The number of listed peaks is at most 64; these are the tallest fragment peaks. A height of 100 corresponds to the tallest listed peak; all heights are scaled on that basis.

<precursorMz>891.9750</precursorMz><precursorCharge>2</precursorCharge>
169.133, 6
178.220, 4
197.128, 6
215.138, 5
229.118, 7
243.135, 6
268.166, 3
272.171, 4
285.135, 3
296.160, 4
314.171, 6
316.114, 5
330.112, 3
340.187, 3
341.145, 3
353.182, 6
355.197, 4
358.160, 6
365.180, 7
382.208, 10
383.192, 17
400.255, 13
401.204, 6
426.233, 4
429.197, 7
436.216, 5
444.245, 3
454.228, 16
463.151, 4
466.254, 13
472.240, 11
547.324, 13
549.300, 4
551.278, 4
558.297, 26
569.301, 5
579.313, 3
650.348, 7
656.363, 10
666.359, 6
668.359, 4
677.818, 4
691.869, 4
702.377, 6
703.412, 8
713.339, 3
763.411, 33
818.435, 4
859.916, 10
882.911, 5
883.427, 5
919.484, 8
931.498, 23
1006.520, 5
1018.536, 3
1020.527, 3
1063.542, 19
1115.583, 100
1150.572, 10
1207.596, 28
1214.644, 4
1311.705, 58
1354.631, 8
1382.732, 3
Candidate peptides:
1. ELASAPVPSPAPPPEAPR (high)
PTMs: none
Formula: C80H127N21O25
Monoisotopic mass: 1781.9312 Da
Precursor error: +2.4 ppm
Share of listed intensity explained: 65%
Measured neutral mass: 1781.935 Da
Stretches of unproven order: E1-L2, P10-A11, E15-A16, P17-R18
Fragment ions:
272.171 → y2+
666.359 → y6+
763.411 → y7+
931.498 → y9+
466.254 → y9++
1018.536 → y10+
1115.583 → y11+
558.297 → y11++
656.363 → y13++
1382.732 → y14+
691.869 → y14++
243.135 → b2+
314.171 → b3+
401.204 → b4+
472.240 → b5+
569.301 → b6+
668.359 → b7+
1020.527 → b11+
1214.644 → b13+
1311.705 → b14+
549.300 → y11-H2O++
818.435 → y17-H2O++
296.160 → b3-H2O+
383.192 → b4-H2O+
454.228 → b5-H2O+
551.278 → b6-H2O+
650.348 → b7-H2O+
215.138 → a2+
444.245 → a5+
169.133 → internal PV-CO
197.128 → internal PV
268.166 → internal APV
353.182 → internal PSPA
355.197 → internal SAPV

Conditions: Experimental condition: run type: standard; material: synthetic tryptic peptide pool. The measurements used Orbitrap Fusion ETD as the mass spectrometer and HCD for fragmentation. Source: synthetic peptides.